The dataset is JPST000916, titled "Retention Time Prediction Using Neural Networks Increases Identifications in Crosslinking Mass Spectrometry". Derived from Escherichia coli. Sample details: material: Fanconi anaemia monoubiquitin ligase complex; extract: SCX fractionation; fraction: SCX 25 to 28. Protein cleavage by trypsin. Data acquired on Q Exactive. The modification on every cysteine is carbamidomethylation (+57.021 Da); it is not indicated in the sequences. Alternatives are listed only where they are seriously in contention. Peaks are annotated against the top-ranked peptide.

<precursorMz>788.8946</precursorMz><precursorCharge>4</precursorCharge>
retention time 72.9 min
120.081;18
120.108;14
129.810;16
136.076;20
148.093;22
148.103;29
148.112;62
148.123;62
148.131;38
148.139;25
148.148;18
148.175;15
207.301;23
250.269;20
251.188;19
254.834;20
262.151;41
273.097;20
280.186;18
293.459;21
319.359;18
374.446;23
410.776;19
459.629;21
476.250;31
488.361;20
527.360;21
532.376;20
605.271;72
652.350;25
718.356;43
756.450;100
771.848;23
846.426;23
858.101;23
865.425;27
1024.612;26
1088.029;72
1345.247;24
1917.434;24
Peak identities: 605.271: y6+, 718.356: y7+ +L, 865.425: y8+ +F, 476.250: b5+, 1088.029: b21++, 120.081: immonium F, 136.076: immonium Y
Proposed peptides:
1) AAYAVVDDGKRTLDDVIEGADIFLGCSGPK (low)
Neutral mass: 3151.549 Da